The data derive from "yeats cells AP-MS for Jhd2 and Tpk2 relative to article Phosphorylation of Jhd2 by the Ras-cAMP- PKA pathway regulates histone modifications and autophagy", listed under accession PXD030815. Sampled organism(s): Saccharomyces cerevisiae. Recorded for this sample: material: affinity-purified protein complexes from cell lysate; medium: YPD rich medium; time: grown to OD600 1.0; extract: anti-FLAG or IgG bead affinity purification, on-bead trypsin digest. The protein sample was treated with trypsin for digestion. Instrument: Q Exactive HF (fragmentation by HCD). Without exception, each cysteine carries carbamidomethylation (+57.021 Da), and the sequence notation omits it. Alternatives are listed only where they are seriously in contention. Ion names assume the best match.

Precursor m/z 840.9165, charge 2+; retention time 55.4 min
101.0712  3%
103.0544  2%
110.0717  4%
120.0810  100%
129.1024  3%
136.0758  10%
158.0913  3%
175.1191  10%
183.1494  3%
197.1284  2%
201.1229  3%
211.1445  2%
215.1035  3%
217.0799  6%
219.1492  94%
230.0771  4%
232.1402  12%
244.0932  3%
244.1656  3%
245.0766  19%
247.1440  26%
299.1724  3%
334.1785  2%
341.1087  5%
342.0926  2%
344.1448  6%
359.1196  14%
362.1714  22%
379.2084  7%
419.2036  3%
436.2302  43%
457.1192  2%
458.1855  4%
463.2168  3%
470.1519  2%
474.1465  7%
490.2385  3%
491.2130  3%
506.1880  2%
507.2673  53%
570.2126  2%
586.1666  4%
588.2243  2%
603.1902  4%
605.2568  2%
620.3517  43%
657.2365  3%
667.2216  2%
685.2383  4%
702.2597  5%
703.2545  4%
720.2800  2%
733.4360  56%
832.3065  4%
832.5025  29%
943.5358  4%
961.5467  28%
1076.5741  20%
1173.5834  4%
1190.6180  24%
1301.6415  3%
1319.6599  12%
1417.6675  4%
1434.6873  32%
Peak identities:
imm F	120.08
a2	219.15
y7	733.44
y5	507.27
y6	620.35
y4	436.23
y13	1434.69
y8	832.50
y9	961.55
b2	247.14
y11	1190.62
b3	362.17
y10	1076.57
internal DE	245.08
internal DEN	359.12
y12	1319.66
y2	232.14
y1	175.12
y3	379.21
internal DEND	474.15
internal VDE	344.14
internal DE-CO	217.08
internal DEN-H2O	341.11
internal VDEN	458.19
internal ND	230.08
b6-NH3	703.25
y13-NH3	1417.67
y11-NH3	1173.58
y9-H2O	943.54
b7-NH3	832.31
b4	491.21
y12-H2O	1301.64
internal VD	215.10
y4-NH3	419.20
y5-NH3	490.24
y1-NH3	158.09
a4	463.22
internal EN	244.09
a3	334.18
b5-NH3	588.22
b6	720.28
b5	605.26
Peptide call: FVDENDEVLLAGFGR
Match confidence: 99%
Other contenders: none
Mods: none | Elemental formula: C75H113N19O25 | Backbone bonds with an ion: 13 of 14 | Species: Saccharomyces cerevisiae | Precursor neutral mass: 1679.818 Da | Peptide ends: one end was not made by the enzyme | Order not shown by the fragments: F1-V2